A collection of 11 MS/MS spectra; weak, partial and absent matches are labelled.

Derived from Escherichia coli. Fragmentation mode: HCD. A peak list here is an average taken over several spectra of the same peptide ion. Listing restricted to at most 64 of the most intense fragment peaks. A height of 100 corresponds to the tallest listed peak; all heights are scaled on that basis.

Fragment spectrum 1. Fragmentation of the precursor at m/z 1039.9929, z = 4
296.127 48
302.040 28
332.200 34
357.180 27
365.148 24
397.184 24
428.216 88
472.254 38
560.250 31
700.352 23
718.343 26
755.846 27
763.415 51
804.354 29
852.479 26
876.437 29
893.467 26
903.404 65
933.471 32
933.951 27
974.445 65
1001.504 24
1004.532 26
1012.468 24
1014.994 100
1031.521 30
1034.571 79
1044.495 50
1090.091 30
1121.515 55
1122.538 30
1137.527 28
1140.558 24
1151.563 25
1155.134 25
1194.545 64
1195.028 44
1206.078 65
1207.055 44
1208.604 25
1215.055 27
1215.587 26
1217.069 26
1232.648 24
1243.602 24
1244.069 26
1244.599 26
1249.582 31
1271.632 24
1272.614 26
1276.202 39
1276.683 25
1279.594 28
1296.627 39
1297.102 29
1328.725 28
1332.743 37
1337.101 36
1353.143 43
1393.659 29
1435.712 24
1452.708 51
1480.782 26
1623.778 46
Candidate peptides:
1) SRQDDAMVAFQNFIKNYPDSTYLPNANYWLGQLNY: 0.90
Peaks accounted for: y2 at 296.13 | internal-PNAN at 397.18 | internal-PNANY at 560.25 | b13(2+) at 755.85 | b7 at 804.35 | b15(2+) at 876.44 | y7 at 893.47 | b8 at 903.40 | b16(2+) at 933.47 | b9 at 974.45 | b17(2+) at 1014.99 | b10 at 1121.52 | b21-18(2+) at 1206.08 | b21(2+) at 1215.06 | b11 at 1249.58 | b22(2+) at 1296.63 | b23(2+) at 1353.14 | y12 at 1452.71 | b14 at 1623.78

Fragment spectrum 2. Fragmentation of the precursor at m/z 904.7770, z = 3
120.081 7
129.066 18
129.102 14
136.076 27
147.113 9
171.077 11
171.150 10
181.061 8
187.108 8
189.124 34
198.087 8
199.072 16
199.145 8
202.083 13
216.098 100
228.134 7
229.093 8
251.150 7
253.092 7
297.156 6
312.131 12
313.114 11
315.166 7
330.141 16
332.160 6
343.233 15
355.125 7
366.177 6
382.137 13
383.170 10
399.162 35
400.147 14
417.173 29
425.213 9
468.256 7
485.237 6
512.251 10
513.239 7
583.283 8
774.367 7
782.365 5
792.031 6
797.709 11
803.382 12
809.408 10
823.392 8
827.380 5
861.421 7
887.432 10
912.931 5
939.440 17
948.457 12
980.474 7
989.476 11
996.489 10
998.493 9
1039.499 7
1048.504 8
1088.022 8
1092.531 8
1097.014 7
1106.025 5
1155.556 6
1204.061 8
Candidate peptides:
1) TNNSIASSHILALNYDHWHYSVVA: 0.90
Peaks accounted for: imm(Y) at 136.08 | internal-VV-28 at 171.15 | internal-SV at 187.11 | y2 at 189.12 | b2-18 at 198.09 | b2-17 at 199.07 | internal-VV at 199.15 | internal-NS at 202.08 | b2 at 216.10 | internal-LN at 228.13 | internal-NN at 229.09 | internal-HI at 251.15 | internal-DH at 253.09 | internal-NSI-18 at 297.16 | b3-18 at 312.13 | b3-17 at 313.11 | internal-NSI at 315.17 | b3 at 330.14 | internal-ASSH at 383.17 | b4-18 at 399.16 | b4-17 at 400.15 | b4 at 417.17 | internal-SSHI at 425.21 | b5-18 at 512.25 | b6-18 at 583.28 | y7 at 861.42 | y8-18 at 980.47 | y8 at 998.49 | b19(2+) at 1088.02 | b21-18(2+) at 1204.06

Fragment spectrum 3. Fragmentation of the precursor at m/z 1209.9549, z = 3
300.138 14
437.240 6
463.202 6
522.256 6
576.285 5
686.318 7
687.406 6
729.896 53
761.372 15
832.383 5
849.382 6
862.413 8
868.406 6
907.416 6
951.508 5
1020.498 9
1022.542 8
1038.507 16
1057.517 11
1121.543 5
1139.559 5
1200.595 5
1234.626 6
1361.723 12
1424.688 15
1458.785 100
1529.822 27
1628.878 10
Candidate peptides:
1) TGSYLSSTAGITLGDPMAYLVAPPLEATYGIDAALK: 0.90
Peaks accounted for: internal-PMA at 300.14 | internal-PPLE at 437.24 | internal-PMAY at 463.20 | b5 at 522.26 | internal-PMAYL at 576.29 | y7 at 687.41 | y14(2+) at 729.90 | b9 at 868.41 | b10-18 at 907.42 | y9 at 951.51 | b11-18 at 1020.50 | y10 at 1022.54 | b11 at 1038.51 | b12-18 at 1121.54 | b12 at 1139.56 | b13-18 at 1234.63 | y13 at 1361.72 | b15 at 1424.69 | y14 at 1458.79 | y15 at 1529.82 | y16 at 1628.88

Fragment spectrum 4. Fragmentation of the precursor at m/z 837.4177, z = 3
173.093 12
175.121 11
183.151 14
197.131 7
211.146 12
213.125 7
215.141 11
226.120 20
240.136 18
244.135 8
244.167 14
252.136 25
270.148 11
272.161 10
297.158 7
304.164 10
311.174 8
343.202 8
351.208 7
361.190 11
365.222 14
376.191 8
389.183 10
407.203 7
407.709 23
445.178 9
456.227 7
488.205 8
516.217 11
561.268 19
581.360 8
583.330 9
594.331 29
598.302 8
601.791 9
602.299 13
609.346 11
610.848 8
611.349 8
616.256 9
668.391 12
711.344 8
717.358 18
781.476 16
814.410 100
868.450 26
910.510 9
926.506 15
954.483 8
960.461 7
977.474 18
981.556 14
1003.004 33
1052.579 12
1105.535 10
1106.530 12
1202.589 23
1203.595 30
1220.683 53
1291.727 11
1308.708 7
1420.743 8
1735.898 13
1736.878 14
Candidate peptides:
1) TAVAYPPASLVNTFGEWMAKNDK: 0.90
Peaks accounted for: b2 at 173.09 | y2-18 at 244.14 | a3 at 244.17 | b3 at 272.16 | b4 at 343.20 | y3 at 376.19 | y17(2+) at 954.48 | y18(2+) at 1003.00 | b11-18 at 1052.58

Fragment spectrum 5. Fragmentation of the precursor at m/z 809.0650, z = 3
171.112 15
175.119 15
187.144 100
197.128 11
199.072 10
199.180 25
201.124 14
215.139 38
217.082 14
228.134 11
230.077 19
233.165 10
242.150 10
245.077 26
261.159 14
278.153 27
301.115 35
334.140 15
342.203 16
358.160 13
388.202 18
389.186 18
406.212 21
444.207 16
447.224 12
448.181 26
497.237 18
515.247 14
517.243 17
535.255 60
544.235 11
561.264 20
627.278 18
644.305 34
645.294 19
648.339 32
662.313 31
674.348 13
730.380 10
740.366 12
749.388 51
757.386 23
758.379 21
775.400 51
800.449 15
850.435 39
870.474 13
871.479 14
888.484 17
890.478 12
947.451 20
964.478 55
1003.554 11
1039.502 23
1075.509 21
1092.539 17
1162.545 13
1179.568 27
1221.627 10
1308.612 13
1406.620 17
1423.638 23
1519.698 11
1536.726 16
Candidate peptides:
1) TLNDAFIILDESQN[+0.9840]TTIEQMK: 0.80
2) TLNDAFIILDESQ[+0.9840]NTTIEQMK: 0.15
Too few site-determining ions to place the modification firmly.
Peaks accounted for for the leading candidate: a2 at 187.14 | b2-18 at 197.13 | internal-ES-18 at 199.07 | b2 at 215.14 | internal-ES at 217.08 | internal-LN at 228.13 | internal-ND at 230.08 | internal-FI-28 at 233.17 | internal-DE at 245.08 | internal-FI at 261.16 | y2 at 278.15 | internal-NDA at 301.12 | internal-DAF at 334.14 | internal-ILD at 342.20 | internal-LDE at 358.16 | y3-18 at 388.20 | y3-17 at 389.19 | y3 at 406.21 | b4 at 444.21 | internal-DAFI at 447.22 | internal-NDAF at 448.18 | b5-18 at 497.24 | b5 at 515.25 | y4-18 at 517.24 | y4 at 535.26 | b6-18 at 644.31 | b6-17 at 645.29 | y5 at 648.34 | b6 at 662.31 | y6 at 749.39 | b7-18 at 757.39 | b7-17 at 758.38 | b7 at 775.40 | y7 at 850.44 | b8-18 at 870.47 | b8-18 iso1 at 871.48 | b8 at 888.48 | y8-18 at 947.45 | y9-18 at 1075.51 | y12-18 at 1406.62 | y13-18 at 1519.70

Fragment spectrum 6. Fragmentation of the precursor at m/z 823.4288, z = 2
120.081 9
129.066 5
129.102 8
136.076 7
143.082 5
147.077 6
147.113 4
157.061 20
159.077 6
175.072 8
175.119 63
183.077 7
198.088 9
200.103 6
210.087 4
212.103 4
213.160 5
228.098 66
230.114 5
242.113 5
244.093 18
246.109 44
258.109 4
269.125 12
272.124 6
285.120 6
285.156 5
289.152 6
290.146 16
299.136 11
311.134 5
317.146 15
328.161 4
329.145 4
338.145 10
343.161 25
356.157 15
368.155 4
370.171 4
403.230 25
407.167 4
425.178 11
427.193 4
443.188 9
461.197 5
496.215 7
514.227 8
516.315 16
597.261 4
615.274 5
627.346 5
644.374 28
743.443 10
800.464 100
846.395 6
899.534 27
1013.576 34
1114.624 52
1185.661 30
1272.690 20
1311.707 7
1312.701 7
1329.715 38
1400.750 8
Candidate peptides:
1) SSAAGSATNVGVQILDR: 0.99
Peaks accounted for: internal-AG at 129.07 | internal-AA at 143.08 | a2 at 147.08 | b2-18 at 157.06 | internal-SA at 159.08 | b2 at 175.07 | y1 at 175.12 | internal-AAG at 200.10 | internal-SAA-18 at 212.10 | b3-18 at 228.10 | internal-SAA at 230.11 | b3 at 246.11 | internal-GVQ at 285.16 | a4 at 289.15 | y2 at 290.15 | b4-18 at 299.14 | b4 at 317.15 | b5-18 at 356.16 | y3 at 403.23 | b6-18 at 443.19 | b6 at 461.20 | b7-18 at 514.23 | y4 at 516.32 | b8-18 at 615.27 | y5-17 at 627.35 | y5 at 644.37 | y6 at 743.44 | y7 at 800.46 | b10 at 846.40 | y8 at 899.53 | y9 at 1013.58 | y10 at 1114.62 | y11 at 1185.66 | y12 at 1272.69 | y13-18 at 1311.71 | y13-18 iso1 at 1312.70 | y13 at 1329.72 | y14 at 1400.75

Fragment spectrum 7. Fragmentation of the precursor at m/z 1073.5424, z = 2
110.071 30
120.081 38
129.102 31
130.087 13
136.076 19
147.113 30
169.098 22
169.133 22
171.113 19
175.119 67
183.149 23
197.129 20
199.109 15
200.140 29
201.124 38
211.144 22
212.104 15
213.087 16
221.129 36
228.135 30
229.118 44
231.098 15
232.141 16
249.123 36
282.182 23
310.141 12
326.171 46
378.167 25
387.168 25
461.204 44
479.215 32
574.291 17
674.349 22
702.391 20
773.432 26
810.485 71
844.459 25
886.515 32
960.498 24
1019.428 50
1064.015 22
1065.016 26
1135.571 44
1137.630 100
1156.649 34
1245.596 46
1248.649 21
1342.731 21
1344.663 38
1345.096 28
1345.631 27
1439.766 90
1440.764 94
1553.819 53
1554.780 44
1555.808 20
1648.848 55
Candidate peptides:
1) TFETIN[+0.9840]PAN[+0.9840]GNVLATVQAAGR: 0.98
Peaks accounted for: imm(F) at 120.08 | y1 at 175.12 | a2 at 221.13 | y2 at 232.14 | b2 at 249.12 | internal-IN[+0.9840]P at 326.17 | b3 at 378.17 | b4-18 at 461.20 | b4 at 479.22 | b5-18 at 574.29 | y7 at 702.39 | y8 at 773.43 | y9 at 886.52 | y12 at 1156.65 | y15 at 1439.77 | y15 iso1 at 1440.76 | y16 at 1554.78 | y16 iso1 at 1555.81

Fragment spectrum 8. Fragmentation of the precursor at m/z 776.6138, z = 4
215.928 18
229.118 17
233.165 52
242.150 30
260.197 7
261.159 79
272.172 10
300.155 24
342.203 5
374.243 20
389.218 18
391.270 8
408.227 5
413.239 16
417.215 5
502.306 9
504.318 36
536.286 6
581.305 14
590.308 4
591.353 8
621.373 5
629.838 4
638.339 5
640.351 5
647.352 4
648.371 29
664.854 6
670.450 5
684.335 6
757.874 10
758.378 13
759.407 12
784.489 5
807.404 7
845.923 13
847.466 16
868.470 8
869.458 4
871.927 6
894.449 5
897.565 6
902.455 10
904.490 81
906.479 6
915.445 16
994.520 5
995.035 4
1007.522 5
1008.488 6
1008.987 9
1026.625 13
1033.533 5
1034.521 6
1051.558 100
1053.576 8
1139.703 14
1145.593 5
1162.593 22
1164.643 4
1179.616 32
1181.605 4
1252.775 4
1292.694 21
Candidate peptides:
1) TQSWQEAAWWSEVFSYAEDRFNLPR: 0.90
Peaks accounted for: y2 at 272.17 | y11(2+) at 684.34 | y12(2+) at 757.87 | y12(2+) iso1 at 758.38 | y13(2+) at 807.40 | y14(2+) at 871.93 | y15(2+) at 915.45 | y16(2+) at 1008.49 | y16(2+) iso1 at 1008.99

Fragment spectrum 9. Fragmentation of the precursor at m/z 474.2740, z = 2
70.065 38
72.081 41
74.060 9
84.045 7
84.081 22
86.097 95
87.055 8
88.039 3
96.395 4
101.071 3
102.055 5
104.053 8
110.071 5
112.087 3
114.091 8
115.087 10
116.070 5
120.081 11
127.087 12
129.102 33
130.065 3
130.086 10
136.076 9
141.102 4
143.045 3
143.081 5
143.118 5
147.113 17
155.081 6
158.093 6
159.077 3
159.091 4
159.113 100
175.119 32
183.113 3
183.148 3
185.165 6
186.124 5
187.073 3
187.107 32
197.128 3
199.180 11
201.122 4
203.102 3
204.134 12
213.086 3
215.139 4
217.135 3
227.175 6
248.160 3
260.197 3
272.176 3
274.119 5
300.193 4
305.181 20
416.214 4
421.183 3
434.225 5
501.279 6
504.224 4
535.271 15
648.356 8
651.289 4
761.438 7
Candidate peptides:
1) SVLLTETGK: 0.99
Peaks accounted for: imm(V) at 72.08 | imm(T) at 74.06 | imm(E-18) at 84.05 | imm(K-17) at 84.08 | imm(L/I) at 86.10 | imm(E) at 102.06 | y1-18 at 129.10 | y1-17 at 130.09 | y1 at 147.11 | internal-TG at 159.08 | a2 at 159.11 | y2-18 at 186.12 | b2 at 187.11 | internal-LT-18 at 197.13 | internal-LL-28 at 199.18 | y2 at 204.13 | internal-LT at 215.14 | internal-LL at 227.18 | b3 at 300.19 | y3 at 305.18 | y4-18 at 416.21 | y4 at 434.23 | y5 at 535.27 | y6 at 648.36 | y7 at 761.44

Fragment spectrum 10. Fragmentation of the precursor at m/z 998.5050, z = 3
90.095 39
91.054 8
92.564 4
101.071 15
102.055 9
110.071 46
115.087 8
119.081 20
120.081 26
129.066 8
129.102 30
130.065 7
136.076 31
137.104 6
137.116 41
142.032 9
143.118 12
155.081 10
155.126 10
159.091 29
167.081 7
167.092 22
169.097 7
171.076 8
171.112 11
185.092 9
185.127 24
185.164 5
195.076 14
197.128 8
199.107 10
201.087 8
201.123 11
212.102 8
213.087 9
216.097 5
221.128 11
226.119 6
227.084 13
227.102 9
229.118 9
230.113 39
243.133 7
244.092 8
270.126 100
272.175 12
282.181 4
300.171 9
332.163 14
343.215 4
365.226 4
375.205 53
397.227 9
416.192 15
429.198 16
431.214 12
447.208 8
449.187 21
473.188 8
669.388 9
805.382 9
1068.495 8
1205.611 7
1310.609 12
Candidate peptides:
1) TQWLLTSGTTEANAWKSTLVGHDTFTK: 0.60
Peaks accounted for: imm(Q) at 101.07 | imm(E) at 102.06 | imm(H) at 110.07 | imm(F) at 120.08 | y1-18 at 129.10 | imm(W) at 159.09 | b2-18 at 212.10 | b2-17 at 213.09 | b2 at 230.11 | b3 at 416.19 | y7 at 805.38 | y11 at 1205.61

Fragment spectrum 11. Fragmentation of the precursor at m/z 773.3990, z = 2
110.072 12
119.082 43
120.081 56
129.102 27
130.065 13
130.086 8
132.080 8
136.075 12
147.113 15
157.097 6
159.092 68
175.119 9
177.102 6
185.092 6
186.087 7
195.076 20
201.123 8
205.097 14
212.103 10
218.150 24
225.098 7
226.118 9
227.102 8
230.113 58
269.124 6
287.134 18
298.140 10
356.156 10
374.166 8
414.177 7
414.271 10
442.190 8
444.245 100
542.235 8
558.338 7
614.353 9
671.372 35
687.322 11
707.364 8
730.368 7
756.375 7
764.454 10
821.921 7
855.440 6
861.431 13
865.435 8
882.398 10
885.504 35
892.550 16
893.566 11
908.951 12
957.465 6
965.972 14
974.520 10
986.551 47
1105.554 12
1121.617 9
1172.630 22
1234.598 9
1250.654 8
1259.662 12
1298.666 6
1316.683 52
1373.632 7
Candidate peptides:
1) TQGSWTLTGGLPEAK: 0.99
Peaks accounted for: y1-18 at 129.10 | y1-17 at 130.09 | y1 at 147.11 | imm(W) at 159.09 | internal-QG at 186.09 | y2-17 at 201.12 | b2-18 at 212.10 | y2 at 218.15 | internal-PE at 227.10 | b2 at 230.11 | b3-18 at 269.12 | b3 at 287.13 | internal-PEA at 298.14 | b4-18 at 356.16 | b4 at 374.17 | y4 at 444.25 | b5-18 at 542.24 | y6 at 614.35 | y7 at 671.37 | y9 at 885.50 | y10 at 986.55 | y11 at 1172.63 | y12 at 1259.66 | y13-18 at 1298.67 | y13 at 1316.68